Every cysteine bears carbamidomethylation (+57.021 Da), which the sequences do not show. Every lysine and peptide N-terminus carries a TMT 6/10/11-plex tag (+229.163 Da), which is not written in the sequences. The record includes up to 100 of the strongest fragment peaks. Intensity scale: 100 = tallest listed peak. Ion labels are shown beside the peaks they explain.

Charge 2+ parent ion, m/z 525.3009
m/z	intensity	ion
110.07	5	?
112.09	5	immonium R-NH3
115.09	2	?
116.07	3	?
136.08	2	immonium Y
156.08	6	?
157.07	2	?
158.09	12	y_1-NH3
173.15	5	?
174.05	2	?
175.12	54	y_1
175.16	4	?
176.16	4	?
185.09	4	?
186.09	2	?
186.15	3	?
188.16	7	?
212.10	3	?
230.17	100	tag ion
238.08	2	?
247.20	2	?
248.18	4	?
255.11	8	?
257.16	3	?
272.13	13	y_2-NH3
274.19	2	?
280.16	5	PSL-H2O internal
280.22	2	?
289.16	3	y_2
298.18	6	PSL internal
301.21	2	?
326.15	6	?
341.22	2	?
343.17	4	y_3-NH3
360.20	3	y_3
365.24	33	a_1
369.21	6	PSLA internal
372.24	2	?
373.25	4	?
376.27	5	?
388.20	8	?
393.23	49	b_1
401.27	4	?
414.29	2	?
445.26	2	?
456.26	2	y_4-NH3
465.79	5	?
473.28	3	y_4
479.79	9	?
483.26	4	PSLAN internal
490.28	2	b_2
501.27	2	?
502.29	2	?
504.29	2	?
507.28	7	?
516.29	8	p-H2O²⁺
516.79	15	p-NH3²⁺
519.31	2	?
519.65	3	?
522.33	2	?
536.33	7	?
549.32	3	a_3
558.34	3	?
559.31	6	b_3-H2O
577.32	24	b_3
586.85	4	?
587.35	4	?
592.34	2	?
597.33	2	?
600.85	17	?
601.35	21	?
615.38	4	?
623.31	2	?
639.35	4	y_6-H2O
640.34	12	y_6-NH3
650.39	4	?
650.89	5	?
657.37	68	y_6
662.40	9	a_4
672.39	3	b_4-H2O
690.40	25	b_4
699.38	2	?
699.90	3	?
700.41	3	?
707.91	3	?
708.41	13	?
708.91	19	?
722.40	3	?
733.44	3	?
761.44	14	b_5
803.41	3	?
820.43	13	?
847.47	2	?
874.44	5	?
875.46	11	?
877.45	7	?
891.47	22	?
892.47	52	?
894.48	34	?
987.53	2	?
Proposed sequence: YPSLANR
Reliability: 99%
Runners-up: none close
Elemental formula: C44[13C]4H77N12[15N]O13 | Mass error: +0.4 ppm | Order not shown by the fragments: none

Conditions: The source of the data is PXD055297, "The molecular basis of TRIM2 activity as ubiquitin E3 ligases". Species in the dataset: Homo sapiens and Mus musculus. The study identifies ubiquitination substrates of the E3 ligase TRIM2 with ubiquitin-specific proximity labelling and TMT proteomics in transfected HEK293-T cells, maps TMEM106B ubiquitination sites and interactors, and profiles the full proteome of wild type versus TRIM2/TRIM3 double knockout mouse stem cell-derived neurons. Sample details: method: TMT isobaric labelling, high pH reversed-phase fractionation, nanoLC-MS/MS DDA; fraction: fraction 11. For digestion, trypsin was used. Method used for fragmentation: HCD.